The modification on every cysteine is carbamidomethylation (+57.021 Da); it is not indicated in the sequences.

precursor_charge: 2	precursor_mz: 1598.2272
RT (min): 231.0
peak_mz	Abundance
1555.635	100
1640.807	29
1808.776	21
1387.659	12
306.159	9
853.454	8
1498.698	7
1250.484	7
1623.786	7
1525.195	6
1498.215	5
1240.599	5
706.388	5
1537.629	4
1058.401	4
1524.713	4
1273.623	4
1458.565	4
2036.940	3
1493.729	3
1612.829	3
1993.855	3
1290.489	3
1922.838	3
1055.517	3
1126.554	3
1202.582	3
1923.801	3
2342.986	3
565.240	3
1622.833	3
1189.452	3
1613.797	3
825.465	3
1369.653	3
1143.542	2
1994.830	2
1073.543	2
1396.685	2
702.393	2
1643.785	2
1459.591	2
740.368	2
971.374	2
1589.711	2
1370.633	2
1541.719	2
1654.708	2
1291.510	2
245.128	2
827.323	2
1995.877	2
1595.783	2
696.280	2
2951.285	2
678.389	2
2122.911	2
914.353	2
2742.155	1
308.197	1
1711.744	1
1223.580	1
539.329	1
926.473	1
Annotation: b2 245.128; y2 306.159; int PPL 308.197; y5 565.240; y6 696.280; b9 740.368; a10 825.465; y7 827.323; b10 853.454; y8 914.353; y9 971.374; b12-H2O 1055.517; y10 1058.401; b12 1073.543; y11 1189.452; b13 1202.582; b14 1273.623; y12 1290.489; b15-H2O 1369.653; b15-NH3 1370.633; b15 1387.659; y14 1458.565; y15-H2O 1537.629; b17 1541.719; y15 1555.635; precursor-NH3²⁺ 1589.711; b18-NH3 1623.786; b18 1640.807; y16 1654.708; y17 1711.744; y18 1808.776; y19 1922.838; y20 1993.855; y21 2122.911; y23 2342.986; y31 2951.285
Peptide: FPPLGGGGGIGYEANPGVPPATMSGSMMGSDMR, probability 98%
Modifications: none | Elemental formula: C136H211N37O44S4 | Mass error: +3.3 ppm | Protein: Splicing factor, proline- and glutamine-rich (SFPQ, P23246) | Protein positions: 631-663 | Protein's organism: Homo sapiens | Neutral mass: 3194.440 Da

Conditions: The sample was taken from Homo sapiens. Recorded for this sample: strain: LoVo. The enzyme used for digestion was trypsin. How were the ions fragmented? By HCD.